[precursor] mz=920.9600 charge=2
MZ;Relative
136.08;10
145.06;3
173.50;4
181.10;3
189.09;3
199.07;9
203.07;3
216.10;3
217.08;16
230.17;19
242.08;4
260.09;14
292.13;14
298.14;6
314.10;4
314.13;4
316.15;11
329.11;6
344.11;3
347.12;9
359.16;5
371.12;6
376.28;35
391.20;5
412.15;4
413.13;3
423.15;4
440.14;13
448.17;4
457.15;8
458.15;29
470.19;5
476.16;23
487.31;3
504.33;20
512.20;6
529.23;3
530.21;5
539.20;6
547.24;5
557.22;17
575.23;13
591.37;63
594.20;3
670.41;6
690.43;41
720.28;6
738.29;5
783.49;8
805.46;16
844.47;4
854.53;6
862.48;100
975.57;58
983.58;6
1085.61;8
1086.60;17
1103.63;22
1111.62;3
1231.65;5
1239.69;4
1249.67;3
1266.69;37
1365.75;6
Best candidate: SGDSEVYQLGDVSQK[TMT6plex]
Confidence: almost certain, 99%
Mass error: +0.1 ppm
Protein match: Single-stranded DNA-binding protein, mitochondrial (SSBP1, Q04837)
Order not shown by the fragments: S1-G2
Annotation: 136.08: Y immonium, 145.06: b_2, 189.09: SE-CO internal, 199.07: SE-H2O internal, 203.07: DS internal, 216.10: SQ internal, 217.08: SE internal, 230.17: whole tag, 242.08: b_3-H2O, 260.09: b_3, 292.13: YQ internal, 298.14: SEV-H2O internal, 316.15: SEV internal, 329.11: b_4-H2O, 347.12: b_4, 359.16: GDVS internal, 376.28: y_1, 391.20: VYQ internal, 448.17: a_5, 458.15: b_5-H2O, 476.16: b_5, 487.31: y_2-NH3, 504.33: y_2, 547.24: a_6, 557.22: b_6-H2O, 575.23: b_6, 591.37: y_3, 690.43: y_4, 720.28: b_7-H2O, 738.29: b_7, 805.46: y_5, 844.47: y_6-H2O, 862.48: y_6, 975.57: y_7, 1085.61: y_8-H2O, 1086.60: y_8-NH3, 1103.63: y_8, 1249.67: y_9-NH3, 1266.69: y_9, 1365.75: y_10

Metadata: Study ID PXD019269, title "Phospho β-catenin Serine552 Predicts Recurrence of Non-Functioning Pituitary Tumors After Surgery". Species: Homo sapiens. The sample: material: pituitary tumour tissue; clinical group: non-functioning pituitary tumour; extract: TiO2 phosphopeptide enrichment; tmt channels: non-invasive/non-recurrent (126), invasive (127, 129), recurrent (130); fraction: bRPLC fraction 6. Peptides were generated by digestion with trypsin. The peptide ions were fragmented by HCD; the mass spectrometer was LTQ Orbitrap.